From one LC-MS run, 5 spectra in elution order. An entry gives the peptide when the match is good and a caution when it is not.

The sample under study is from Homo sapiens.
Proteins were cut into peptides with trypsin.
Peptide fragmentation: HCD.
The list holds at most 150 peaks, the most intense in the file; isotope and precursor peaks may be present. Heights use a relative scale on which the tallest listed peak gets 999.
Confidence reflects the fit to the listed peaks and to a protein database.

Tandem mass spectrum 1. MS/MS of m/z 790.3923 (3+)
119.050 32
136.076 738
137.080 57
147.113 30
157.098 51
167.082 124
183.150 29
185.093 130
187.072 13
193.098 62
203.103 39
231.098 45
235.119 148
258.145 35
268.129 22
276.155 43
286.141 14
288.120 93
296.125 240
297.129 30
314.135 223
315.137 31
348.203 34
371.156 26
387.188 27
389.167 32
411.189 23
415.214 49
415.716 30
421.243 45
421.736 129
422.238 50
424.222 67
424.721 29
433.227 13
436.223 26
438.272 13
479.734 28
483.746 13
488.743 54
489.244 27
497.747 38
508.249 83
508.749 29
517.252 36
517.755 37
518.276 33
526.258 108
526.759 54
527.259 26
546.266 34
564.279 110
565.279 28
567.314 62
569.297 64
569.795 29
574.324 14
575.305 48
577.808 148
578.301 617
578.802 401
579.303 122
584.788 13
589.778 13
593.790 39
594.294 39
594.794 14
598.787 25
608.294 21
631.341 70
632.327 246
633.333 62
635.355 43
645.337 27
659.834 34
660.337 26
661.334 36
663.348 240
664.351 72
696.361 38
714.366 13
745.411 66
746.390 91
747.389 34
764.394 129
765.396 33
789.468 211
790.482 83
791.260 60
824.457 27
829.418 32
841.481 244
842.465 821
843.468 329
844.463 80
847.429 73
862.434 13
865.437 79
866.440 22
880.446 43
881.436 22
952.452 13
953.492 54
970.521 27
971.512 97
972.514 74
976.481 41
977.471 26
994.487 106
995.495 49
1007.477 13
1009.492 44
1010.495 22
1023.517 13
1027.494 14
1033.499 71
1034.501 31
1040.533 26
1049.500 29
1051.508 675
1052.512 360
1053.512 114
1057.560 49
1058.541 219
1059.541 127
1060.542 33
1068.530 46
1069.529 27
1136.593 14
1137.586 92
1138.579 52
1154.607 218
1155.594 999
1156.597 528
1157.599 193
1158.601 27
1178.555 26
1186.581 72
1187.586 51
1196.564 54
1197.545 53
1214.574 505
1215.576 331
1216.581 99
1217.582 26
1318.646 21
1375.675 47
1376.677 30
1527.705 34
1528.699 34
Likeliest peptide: PHLSEVTTEGYPSEPLGGLEQ(deam)K, probability 0.98
Mods: deamidation on Q21; Precursor mass error: +4.9 ppm; Source protein: Protein FAM234B (FAM234B, A2RU67); Residues whose order the peaks leave open: P1-H2, S4-E5, G18-L19
Explained peaks:
147.113 → y1 +K
276.155 → y2 +Q(deam)
203.103 → y3++ +E
575.305 → y5 +GL
632.327 → y6 +G
745.411 → y7 +L
842.465 → y8 +P
421.736 → y8++
971.512 → y9 +E
1058.541 → y10 +S
1155.594 → y11 +P
578.301 → y11++
1318.646 → y12 +Y
659.834 → y12++
1375.675 → y13 +G
235.119 → b2 +PH
348.203 → b3 +L
564.279 → b5 +SE
663.348 → b6 +V
764.394 → b7 +T
865.437 → b8 +T
433.227 → b8++
994.487 → b9 +E
497.747 → b9++
1051.508 → b10 +G
526.258 → b10++
1214.574 → b11 +Y
1527.705 → b14 +PSE
258.145 → y2-H2O
387.188 → y3-H2O
824.457 → y8-H2O
953.492 → y9-H2O
1040.533 → y10-H2O
1137.586 → y11-H2O
569.297 → y11-H2O++
546.266 → b5-H2O
645.337 → b6-H2O
746.390 → b7-H2O
847.429 → b8-H2O
424.222 → b8-H2O++
976.481 → b9-H2O
488.743 → b9-H2O++
1033.499 → b10-H2O
517.252 → b10-H2O++
1196.564 → b11-H2O
598.787 → b11-H2O++
635.355 → a6
1023.517 → a10
1186.581 → a11
157.098 → internal PS-CO
167.082 → internal PS-H2O
185.093 → internal PS
187.072 → internal EG
231.098 → internal TE
288.120 → internal TEG
296.125 → internal PSE-H2O
314.135 → internal PSE
389.167 → internal TTEG
411.189 → internal PSEP
438.272 → internal PLGGL
567.314 → internal PLGGLE
136.076 → immonium Y
137.080 → immonium Y isotope
297.129 → internal PSE-H2O isotope
315.137 → internal PSE isotope
422.238 → y8++ isotope
424.721 → b8-H2O++ isotope
489.244 → b9-H2O++ isotope
517.755 → b10-H2O++ isotope
526.759 → b10++ isotope
527.259 → b10++ 2nd isotope
565.279 → b5 isotope
569.795 → y11-H2O++ isotope
578.802 → y11++ isotope
579.303 → y11++ 2nd isotope
633.333 → y6 isotope
660.337 → y12++ isotope
664.351 → b6 isotope
747.389 → b7-H2O isotope
765.396 → b7 isotope
843.468 → y8 isotope
866.440 → b8 isotope
972.514 → y9 isotope
995.495 → b9 isotope
1034.501 → b10-H2O isotope
1052.512 → b10 isotope
1053.512 → b10 2nd isotope
1059.541 → y10 isotope
1060.542 → y10 2nd isotope
1138.579 → y11-H2O isotope
1156.597 → y11 isotope
1157.599 → y11 2nd isotope
1158.601 → y11 3rd isotope
1187.586 → a11 isotope
1215.576 → b11 isotope
1216.581 → b11 2nd isotope
1217.582 → b11 3rd isotope
1376.677 → y13 isotope
1528.699 → b14 isotope

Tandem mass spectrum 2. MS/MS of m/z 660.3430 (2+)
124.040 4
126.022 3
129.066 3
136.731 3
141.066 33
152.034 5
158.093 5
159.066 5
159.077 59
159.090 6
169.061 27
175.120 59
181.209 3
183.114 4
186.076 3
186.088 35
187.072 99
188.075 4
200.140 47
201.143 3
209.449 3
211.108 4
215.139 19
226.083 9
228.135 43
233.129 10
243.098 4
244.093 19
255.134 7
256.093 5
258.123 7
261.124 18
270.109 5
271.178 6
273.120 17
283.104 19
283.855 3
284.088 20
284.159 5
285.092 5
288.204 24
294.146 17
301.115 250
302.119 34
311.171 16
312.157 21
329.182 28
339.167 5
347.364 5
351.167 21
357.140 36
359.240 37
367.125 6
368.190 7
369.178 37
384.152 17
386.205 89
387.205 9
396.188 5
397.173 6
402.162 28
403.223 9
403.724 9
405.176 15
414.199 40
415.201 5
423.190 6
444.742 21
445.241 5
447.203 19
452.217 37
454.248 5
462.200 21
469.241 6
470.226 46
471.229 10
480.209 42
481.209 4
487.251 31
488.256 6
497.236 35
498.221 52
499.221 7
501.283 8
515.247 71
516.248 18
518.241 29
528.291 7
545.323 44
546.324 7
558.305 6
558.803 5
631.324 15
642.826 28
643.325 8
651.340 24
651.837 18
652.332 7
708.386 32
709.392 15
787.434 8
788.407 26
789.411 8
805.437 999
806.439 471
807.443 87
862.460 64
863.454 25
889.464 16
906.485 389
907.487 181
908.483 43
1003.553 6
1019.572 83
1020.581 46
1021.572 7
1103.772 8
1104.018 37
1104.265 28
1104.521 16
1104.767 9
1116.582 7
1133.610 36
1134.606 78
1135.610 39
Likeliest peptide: GQ(deam)NLTPYWALR, probability 0.65; GQN(deam)LTPYWALR, probability 0.35
The fragments leave the site open.
Source protein: Protein FAM234B (FAM234B, A2RU67)
Explained peaks (best match):
175.120 → y1 +R
288.204 → y2 +L
359.240 → y3 +A
545.323 → y4 +W
708.386 → y5 +Y
805.437 → y6 +P
403.223 → y6++
906.485 → y7 +T
1019.572 → y8 +L
1133.610 → y9 +N
187.072 → b2 +GQ(deam)
301.115 → b3 +N
414.199 → b4 +L
515.247 → b5 +T
158.093 → y1-NH3
271.178 → y2-NH3
528.291 → y4-NH3
788.407 → y6-NH3
889.464 → y7-NH3
444.742 → y7-H2O++
501.283 → y8-H2O++
1116.582 → y9-NH3
558.305 → y9-H2O++
169.061 → b2-H2O
283.104 → b3-H2O
284.088 → b3-NH3
396.188 → b4-H2O
397.173 → b4-NH3
497.236 → b5-H2O
498.221 → b5-NH3
159.077 → a2
273.120 → a3
386.205 → a4
487.251 → a5
651.340 → precursor-H2O++
200.140 → internal NL-CO
215.139 → internal LT
228.135 → internal NL
233.129 → internal PY-CO
244.093 → internal Q(deam)N
258.123 → internal WA
261.124 → internal PY
311.171 → internal NLT-H2O
329.182 → internal NLT
447.203 → internal PYW
518.241 → internal PYWA
631.324 → internal PYWAL
159.090 → immonium W
188.075 → b2 isotope
201.143 → internal NL-CO isotope
285.092 → b3-NH3 isotope
302.119 → b3 isotope
387.205 → a4 isotope
403.724 → y6++ isotope
415.201 → b4 isotope
445.241 → y7-H2O++ isotope
488.256 → a5 isotope
499.221 → b5-NH3 isotope
516.248 → b5 isotope
546.324 → y4 isotope
558.803 → y9-H2O++ isotope
651.837 → precursor-H2O++ isotope
652.332 → precursor-H2O++ 2nd isotope
709.392 → y5 isotope
789.411 → y6-NH3 isotope
806.439 → y6 isotope
807.443 → y6 2nd isotope
907.487 → y7 isotope
908.483 → y7 2nd isotope
1020.581 → y8 isotope

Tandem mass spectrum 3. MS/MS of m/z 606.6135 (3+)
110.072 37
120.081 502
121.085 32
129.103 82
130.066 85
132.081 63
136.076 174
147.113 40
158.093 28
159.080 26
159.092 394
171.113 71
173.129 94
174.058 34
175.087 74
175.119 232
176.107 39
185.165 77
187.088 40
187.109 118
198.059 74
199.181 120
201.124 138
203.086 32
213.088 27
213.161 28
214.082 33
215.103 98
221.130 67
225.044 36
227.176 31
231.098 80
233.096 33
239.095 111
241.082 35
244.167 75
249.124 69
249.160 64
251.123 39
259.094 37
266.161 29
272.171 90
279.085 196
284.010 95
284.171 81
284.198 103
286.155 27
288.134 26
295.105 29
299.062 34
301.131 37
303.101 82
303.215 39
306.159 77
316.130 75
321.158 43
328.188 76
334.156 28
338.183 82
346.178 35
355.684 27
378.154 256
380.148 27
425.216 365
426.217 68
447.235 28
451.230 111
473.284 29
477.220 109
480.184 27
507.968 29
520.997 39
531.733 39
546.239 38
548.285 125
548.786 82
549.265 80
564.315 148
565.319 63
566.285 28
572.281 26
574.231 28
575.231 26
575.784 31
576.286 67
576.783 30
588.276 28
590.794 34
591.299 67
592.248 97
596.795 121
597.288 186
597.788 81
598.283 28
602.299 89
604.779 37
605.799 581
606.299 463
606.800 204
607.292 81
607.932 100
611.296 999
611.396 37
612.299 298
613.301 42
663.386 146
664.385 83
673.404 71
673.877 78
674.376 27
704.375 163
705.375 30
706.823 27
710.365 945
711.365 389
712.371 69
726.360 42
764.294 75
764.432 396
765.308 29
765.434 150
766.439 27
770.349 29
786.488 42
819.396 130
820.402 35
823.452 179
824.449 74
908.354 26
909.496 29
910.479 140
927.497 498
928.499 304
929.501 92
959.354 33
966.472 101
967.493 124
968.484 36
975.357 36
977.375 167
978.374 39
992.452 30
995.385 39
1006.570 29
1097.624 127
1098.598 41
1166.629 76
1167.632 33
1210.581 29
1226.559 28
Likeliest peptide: M(ox)MVVDGDSGSIVWSYR, probability 0.50; MM(ox)VVDGDSGSIVWSYR, probability 0.50
The fragments leave the site open.
Source protein: Protein FAM234B (FAM234B, A2RU67)
Explained peaks (best match):
175.119 → y1 +R
338.183 → y2 +Y
425.216 → y3 +S
611.296 → y4 +W
710.365 → y5 +V
355.684 → y5++
823.452 → y6 +I
910.479 → y7 +S
967.493 → y8 +G
279.085 → b2 +M(ox)M
378.154 → b3 +V
477.220 → b4 +V
592.248 → b5 +D
764.294 → b7 +GD
908.354 → b9 +SG
995.385 → b10 +S
158.093 → y1-NH3
321.158 → y2-NH3
447.235 → y7-NH3++
576.286 → y10-H2O++
574.231 → b5-H2O
977.375 → b10-H2O
173.129 → internal SI-CO
185.165 → internal IV-CO
187.109 → internal VD-CO
201.124 → internal SI
213.161 → internal IV
215.103 → internal VD
286.155 → internal VW
136.076 → immonium Y
159.092 → immonium W
426.217 → y3 isotope
576.783 → y10-H2O++ isotope
612.299 → y4 isotope
613.301 → y4 2nd isotope
711.365 → y5 isotope
712.371 → y5 2nd isotope
824.449 → y6 isotope
978.374 → b10-H2O isotope

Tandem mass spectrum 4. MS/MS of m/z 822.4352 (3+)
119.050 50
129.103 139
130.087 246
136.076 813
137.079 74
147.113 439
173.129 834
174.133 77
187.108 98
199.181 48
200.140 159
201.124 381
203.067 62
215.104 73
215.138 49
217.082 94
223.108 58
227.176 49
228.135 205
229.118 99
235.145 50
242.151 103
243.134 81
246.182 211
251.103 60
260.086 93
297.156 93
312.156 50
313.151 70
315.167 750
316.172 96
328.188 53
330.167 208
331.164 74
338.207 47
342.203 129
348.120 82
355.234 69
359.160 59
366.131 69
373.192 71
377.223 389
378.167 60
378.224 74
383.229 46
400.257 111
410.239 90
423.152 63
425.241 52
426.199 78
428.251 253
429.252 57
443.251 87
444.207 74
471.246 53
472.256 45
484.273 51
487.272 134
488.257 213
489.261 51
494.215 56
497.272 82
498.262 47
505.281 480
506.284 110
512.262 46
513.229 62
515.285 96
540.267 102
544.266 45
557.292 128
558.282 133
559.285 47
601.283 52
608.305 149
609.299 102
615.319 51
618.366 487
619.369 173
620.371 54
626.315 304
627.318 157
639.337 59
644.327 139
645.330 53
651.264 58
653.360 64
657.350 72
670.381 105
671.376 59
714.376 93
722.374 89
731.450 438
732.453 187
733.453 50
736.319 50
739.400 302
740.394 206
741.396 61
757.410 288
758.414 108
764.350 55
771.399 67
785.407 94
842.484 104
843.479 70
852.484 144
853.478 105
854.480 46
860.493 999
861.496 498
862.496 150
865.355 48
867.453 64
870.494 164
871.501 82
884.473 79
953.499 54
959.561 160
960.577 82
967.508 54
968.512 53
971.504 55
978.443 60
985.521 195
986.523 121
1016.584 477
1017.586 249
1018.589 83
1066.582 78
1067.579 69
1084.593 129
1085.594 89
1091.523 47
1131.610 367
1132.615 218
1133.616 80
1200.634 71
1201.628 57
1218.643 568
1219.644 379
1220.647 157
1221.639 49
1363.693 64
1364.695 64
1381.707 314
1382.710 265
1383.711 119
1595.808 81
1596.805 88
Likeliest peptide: SINLSELIDVYSDGVELLQMVK, probability 0.99
Mods: none; Precursor mass error: +2.7 ppm; Source protein: Protein FAM234B (FAM234B, A2RU67); Residues whose order the peaks leave open: S1-I2
Explained peaks:
147.113 → y1 +K
246.182 → y2 +V
377.223 → y3 +M
505.281 → y4 +Q
618.366 → y5 +L
731.450 → y6 +L
860.493 → y7 +E
959.561 → y8 +V
1016.584 → y9 +G
1131.610 → y10 +D
1218.643 → y11 +S
1381.707 → y12 +Y
1595.808 → y14 +DV
201.124 → b2 +SI
315.167 → b3 +N
428.251 → b4 +L
515.285 → b5 +S
644.327 → b6 +E
757.410 → b7 +L
870.494 → b8 +I
985.521 → b9 +D
1084.593 → b10 +V
129.103 → y1-H2O
130.087 → y1-NH3
487.272 → y4-H2O
488.257 → y4-NH3
842.484 → y7-H2O
1200.634 → y11-H2O
1363.693 → y12-H2O
297.156 → b3-H2O
410.239 → b4-H2O
497.272 → b5-H2O
498.262 → b5-NH3
626.315 → b6-H2O
739.400 → b7-H2O
852.484 → b8-H2O
967.508 → b9-H2O
1066.582 → b10-H2O
173.129 → a2
400.257 → a4
187.108 → internal DV-CO
199.181 → internal LI-CO
200.140 → internal IN-CO
203.067 → internal SD
215.104 → internal DV
215.138 → internal EL-CO
217.082 → internal SE
223.108 → internal YS-CO
227.176 → internal LI
228.135 → internal IN
229.118 → internal ID
242.151 → internal LQ
243.134 → internal EL
251.103 → internal YS
260.086 → internal SDG
312.156 → internal LSE-H2O
328.188 → internal IDV
330.167 → internal LSE
342.203 → internal LID
348.120 → internal YSD-H2O
355.234 → internal LLQ
366.131 → internal YSD
373.192 → internal LQM
378.167 → internal DVY
423.152 → internal YSDG
443.251 → internal LSEL
444.207 → internal NLSE
471.246 → internal ELID
136.076 → immonium Y
137.079 → immonium Y isotope
174.133 → a2 isotope
316.172 → b3 isotope
378.224 → y3 isotope
429.252 → b4 isotope
489.261 → y4-NH3 isotope
506.284 → y4 isotope
619.369 → y5 isotope
620.371 → y5 2nd isotope
627.318 → b6-H2O isotope
645.330 → b6 isotope
732.453 → y6 isotope
733.453 → y6 2nd isotope
758.414 → b7 isotope
861.496 → y7 isotope
862.496 → y7 2nd isotope
871.501 → b8 isotope
968.512 → b9-H2O isotope
986.523 → b9 isotope
1017.586 → y9 isotope
1018.589 → y9 2nd isotope
1067.579 → b10-H2O isotope
1085.594 → b10 isotope
1132.615 → y10 isotope
1133.616 → y10 2nd isotope
1201.628 → y11-H2O isotope
1219.644 → y11 isotope
1220.647 → y11 2nd isotope
1364.695 → y12-H2O isotope
1382.710 → y12 isotope
1383.711 → y12 2nd isotope
1596.805 → y14 isotope

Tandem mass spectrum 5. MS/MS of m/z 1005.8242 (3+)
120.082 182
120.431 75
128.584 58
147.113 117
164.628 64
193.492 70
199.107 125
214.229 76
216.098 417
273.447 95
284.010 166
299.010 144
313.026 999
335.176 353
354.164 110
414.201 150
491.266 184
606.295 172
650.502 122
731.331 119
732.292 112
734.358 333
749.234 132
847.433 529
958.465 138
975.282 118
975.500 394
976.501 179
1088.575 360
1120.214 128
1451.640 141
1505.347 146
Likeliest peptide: SQPTPGYFTDDQTLDFLLQIQDGVGMK via the M+1 peak, probability 0.90
Mods: none; Source protein: Protein FAM234B (FAM234B, A2RU67); Residues whose order the peaks leave open: S1-Q2, P3-T4, P5-Y7, F8-L17, G23-V24, G25-M26
Explained peaks:
147.113 → y1 +K
335.176 → y3 +GM
491.266 → y5 +GV
606.295 → y6 +D
734.358 → y7 +Q
847.433 → y8 +I
975.500 → y9 +Q
1088.575 → y10 +L
216.098 → b2 +SQ
414.201 → b4 +PT
731.331 → b7 +PGY
958.465 → y9-NH3
199.107 → internal PT
120.082 → immonium F
976.501 → y9 isotope